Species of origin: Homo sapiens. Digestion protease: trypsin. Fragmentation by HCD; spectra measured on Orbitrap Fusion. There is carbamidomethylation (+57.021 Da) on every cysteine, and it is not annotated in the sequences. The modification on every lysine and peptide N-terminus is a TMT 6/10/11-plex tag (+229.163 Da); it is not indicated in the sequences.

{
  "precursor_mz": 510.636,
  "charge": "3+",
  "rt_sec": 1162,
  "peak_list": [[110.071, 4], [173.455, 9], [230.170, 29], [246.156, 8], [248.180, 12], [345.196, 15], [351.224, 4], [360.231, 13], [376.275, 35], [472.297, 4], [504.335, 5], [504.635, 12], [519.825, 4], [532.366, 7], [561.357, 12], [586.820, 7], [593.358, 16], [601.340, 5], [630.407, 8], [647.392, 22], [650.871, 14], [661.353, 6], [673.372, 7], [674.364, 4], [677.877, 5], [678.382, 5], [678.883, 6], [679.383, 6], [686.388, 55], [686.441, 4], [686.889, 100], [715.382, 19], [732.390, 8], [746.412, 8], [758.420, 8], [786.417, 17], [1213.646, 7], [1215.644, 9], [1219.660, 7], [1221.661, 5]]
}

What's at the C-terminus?
Residue: lysine (K).

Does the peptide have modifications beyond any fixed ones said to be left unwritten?
No, there is none to report.

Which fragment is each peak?
y1 (376.275) | y5(2+) (519.825) | y6(2+) (593.358) | b1 (345.196) | p-H2O(3+) (504.635) | tag ion (230.170)

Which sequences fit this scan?
DFSSMKK, probability 95%

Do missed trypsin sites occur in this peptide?
1, after K6.

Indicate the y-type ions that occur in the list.
y1, y5 and y6.